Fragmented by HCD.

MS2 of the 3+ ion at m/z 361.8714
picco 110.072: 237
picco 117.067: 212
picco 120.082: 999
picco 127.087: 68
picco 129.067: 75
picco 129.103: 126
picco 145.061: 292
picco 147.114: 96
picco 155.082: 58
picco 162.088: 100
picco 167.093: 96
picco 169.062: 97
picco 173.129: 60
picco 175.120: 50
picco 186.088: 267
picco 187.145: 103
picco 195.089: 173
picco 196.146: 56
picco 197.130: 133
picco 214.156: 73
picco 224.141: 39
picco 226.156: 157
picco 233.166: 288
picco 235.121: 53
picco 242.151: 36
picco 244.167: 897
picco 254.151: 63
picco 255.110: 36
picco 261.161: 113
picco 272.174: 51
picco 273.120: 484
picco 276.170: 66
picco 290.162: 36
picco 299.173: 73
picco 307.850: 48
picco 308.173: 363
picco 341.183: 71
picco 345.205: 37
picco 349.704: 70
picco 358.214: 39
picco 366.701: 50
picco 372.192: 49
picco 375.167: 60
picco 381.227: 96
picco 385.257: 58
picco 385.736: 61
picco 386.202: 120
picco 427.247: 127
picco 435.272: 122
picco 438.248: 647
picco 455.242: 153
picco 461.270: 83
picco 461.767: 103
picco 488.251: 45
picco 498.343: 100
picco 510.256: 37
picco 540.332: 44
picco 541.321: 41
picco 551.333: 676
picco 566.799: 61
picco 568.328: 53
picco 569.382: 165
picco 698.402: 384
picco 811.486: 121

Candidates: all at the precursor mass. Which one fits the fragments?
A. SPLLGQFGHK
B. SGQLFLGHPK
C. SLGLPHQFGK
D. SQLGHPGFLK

The answer is SGQLFLGHPK, option B. For the b and y ions, the match counts are 1 for A, 12 for B, 1 for C and 4 for D.

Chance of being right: 0.99
Identified fragments: 120.082 (Imm-F), 244.167 (y2), 551.333 (y5), 438.248 (y4), 273.120 (b3), 698.402 (y6), 308.173 (int LGH), 145.061 (b2), 233.166 (int LF-CO), 186.088 (int GQ), 110.072 (Imm-H), 117.067 (a2), 195.089 (int GH), 226.156 (y2-H2O), 455.242 (int FLGH), 129.103 (y1-H2O), 811.486 (y7), 386.202 (b4), 261.161 (int LF), 461.767 (y8-NH3^2), 167.093 (int GH-CO), 147.114 (y1), 381.227 (y3), 299.173 (int GQL), 214.156 (int QL-CO), 349.704 (y6^2), 276.170 (y5^2), 235.121 (int HP), 255.110 (b3-H2O), 242.151 (int QL)